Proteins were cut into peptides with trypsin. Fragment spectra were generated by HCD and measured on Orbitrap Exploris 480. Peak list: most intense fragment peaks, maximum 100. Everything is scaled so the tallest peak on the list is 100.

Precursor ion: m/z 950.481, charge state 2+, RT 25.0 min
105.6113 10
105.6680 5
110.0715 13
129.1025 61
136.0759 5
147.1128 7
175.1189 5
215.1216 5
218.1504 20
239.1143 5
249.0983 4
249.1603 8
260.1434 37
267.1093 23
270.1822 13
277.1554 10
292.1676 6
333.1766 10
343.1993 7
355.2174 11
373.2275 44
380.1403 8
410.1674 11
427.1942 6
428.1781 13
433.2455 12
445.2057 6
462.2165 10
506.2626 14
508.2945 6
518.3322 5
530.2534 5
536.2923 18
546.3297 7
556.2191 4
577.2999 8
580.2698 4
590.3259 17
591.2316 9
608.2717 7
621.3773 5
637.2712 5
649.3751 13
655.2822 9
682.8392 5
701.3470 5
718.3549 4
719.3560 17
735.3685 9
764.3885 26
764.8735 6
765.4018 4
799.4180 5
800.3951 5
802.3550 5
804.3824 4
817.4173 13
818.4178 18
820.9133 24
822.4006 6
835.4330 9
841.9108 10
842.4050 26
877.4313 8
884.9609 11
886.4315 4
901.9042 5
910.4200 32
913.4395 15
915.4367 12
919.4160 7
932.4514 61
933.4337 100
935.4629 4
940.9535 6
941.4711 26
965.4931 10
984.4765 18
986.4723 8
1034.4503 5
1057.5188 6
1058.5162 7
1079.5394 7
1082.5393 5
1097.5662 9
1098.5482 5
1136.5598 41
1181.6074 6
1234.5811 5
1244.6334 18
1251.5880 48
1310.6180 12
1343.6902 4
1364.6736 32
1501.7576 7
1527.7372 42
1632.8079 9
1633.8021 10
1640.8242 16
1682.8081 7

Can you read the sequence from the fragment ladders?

The neutral mass of the precursor (m/z 950.481, 2+) is 1898.947 Da.

We read the y series from the C-terminus, starting from water plus a proton (19.018):
y1 147.1128: +128.0950 = K
y2 218.1504: +71.0376 = A
y3 333.1766: +115.0262 = D
y4 462.2165: +129.0399 = E
y6 719.3560: +257.1395 = a gap, perhaps E + K, or R + T
y7 818.4178: +99.0618 = V
y8 965.4931: +147.0753 = F
y9 1079.5394: +114.0463 = N
y10 1136.5598: +57.0204 = G
y11 1251.5880: +115.0282 = D
y12 1364.6736: +113.0856 = L/I
y13 1527.7372: +163.0636 = Y
y14 1640.8242: +113.0870 = L/I
Step from the final y ion to the whole peptide (MH+): 259.13 = a gap, perhaps K + M

The b series goes from the N-terminus, and its starting value is a proton (1.007):
b2 260.1434: +259.1361 = a gap, perhaps K + M
b3 373.2275: +113.0841 = L/I
b4 536.2923: +163.0648 = Y
b5 649.3751: +113.0828 = L/I
b? 935.4629: +286.0878 = a stretch of undetermined residues
b? 1082.5393: +147.0764 = F
b? 1181.6074: +99.0681 = V
b? 1682.8081: +501.2007 = a stretch of undetermined residues
Gap between the last b ion and the whole peptide (MH+, less water): 199.14 = a gap, perhaps A + K

These steps get as far as {259.1361}LYLDGNFV{257.1395}EDAK, leaving the gaps open. Each L may be isoleucine.

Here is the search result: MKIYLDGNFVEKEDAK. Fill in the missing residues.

Gap 259.1361 -> MK (259.135)
Gap 257.1395 -> EK (257.138)
Calculated mass 1898.945 Da; observed 1898.947 Da.

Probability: 99%
Matched peaks:
- y1-H2O, 129.1025
- imm(Y), 136.0759
- y1, 147.1128
- y2, 218.1504
- internal IY-CO, 249.1603
- b2, 260.1434
- internal IY, 277.1554
- y3, 333.1766
- b3-H2O, 355.2174
- b3, 373.2275
- y4, 462.2165
- a4, 508.2945
- internal KIYL, 518.3322
- b4, 536.2923
- a5, 621.3773
- b5, 649.3751
- y12++, 682.8392
- y6-H2O, 701.3470
- y6, 719.3560
- y7, 818.4178
- y14++, 820.9133
- b14++, 841.9108
- b15++, 877.4313
- y15++, 884.9609
- b8, 935.4629
- prec-H2O++, 941.4711
- y8, 965.4931
- y9, 1079.5394
- b9, 1082.5393
- y10, 1136.5598
- b10, 1181.6074
- y11, 1251.5880
- y12, 1364.6736
- y13, 1527.7372
- y14, 1640.8242
- b14, 1682.8081